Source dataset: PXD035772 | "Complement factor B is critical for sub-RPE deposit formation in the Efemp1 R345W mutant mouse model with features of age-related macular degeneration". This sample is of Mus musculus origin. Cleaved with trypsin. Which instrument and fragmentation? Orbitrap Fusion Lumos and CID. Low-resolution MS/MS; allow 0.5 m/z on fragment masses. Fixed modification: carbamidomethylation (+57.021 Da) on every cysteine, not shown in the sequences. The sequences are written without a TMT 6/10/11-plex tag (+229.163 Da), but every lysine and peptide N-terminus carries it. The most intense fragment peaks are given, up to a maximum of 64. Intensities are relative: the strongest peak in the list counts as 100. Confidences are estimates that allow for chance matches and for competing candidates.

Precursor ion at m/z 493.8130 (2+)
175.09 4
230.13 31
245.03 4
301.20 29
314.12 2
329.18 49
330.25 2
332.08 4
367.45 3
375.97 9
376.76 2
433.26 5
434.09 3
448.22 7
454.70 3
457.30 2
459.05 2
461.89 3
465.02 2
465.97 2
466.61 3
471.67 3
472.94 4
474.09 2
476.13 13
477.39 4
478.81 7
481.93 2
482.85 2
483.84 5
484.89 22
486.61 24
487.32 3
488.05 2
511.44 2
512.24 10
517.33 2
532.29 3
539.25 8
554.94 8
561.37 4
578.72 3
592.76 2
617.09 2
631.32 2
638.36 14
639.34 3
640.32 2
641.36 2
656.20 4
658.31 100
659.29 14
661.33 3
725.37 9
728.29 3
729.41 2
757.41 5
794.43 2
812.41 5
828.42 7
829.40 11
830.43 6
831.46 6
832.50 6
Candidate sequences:
  VPLVSSR: confident
Modified residues: only the fixed ones; Theoretical neutral mass: 985.6123 Da; Bonds covered: 5 of 6; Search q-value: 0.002; Protein: Transmembrane protein 231 (Tmem231, Q3U284); Residues: 99-105; Taxon: Mus musculus; Neutral mass: 985.611 Da
Matched peaks: y1 at 175.09 | y4 at 448.22 | y6 at 658.31 | b1 at 329.18 | b3 at 539.25 | b4 at 638.36 | b5 at 725.37 | b6 at 812.41 | y2-NH3 at 245.03 | y3-NH3 at 332.08 | y6-NH3 at 641.36 | b6-H2O at 794.43 | a1 at 301.20 | precursor-H2O++ at 484.89 | b4 isotope at 639.34 | y6 isotope at 659.29